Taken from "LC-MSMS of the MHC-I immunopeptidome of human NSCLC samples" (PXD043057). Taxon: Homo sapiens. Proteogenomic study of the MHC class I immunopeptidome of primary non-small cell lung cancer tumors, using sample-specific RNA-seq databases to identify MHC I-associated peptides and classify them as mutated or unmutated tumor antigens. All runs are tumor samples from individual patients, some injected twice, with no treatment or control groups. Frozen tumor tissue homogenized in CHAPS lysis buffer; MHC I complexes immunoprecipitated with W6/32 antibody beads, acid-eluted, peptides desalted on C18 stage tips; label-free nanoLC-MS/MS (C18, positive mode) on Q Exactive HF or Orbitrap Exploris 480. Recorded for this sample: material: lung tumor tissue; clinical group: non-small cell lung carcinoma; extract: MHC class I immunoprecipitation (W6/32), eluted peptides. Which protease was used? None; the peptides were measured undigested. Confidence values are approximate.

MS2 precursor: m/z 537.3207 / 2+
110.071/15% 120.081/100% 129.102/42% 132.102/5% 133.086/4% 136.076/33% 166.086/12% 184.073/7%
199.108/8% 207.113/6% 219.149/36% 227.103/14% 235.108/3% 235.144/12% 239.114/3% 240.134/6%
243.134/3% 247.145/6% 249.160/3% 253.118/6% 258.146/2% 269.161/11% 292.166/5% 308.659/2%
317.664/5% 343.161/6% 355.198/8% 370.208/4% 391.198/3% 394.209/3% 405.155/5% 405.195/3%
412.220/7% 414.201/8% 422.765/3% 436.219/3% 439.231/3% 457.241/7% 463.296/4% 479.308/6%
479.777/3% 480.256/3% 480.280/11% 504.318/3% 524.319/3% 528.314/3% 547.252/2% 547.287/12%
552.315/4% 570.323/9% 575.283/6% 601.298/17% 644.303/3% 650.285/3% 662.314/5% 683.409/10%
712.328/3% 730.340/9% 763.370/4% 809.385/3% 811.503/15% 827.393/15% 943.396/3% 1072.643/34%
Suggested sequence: VYKILSTHL, 99%
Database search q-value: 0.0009
Protein match: Circadian locomoter output cycles protein kaput (CLOCK, O15516)
Species: Homo sapiens
Residues whose order the peaks leave open: V1-Y2
Fragment matches: imm(H) = 110.071; y1 = 132.102; imm(Y) = 136.076; a2 = 235.144; y2 = 269.161; y3 = 370.208; y4-H2O = 439.231; y4 = 457.241; b4 = 504.318; precursor-H2O²⁺ = 528.314; y5-H2O = 552.315; y5 = 570.323; y6 = 683.409; y7 = 811.503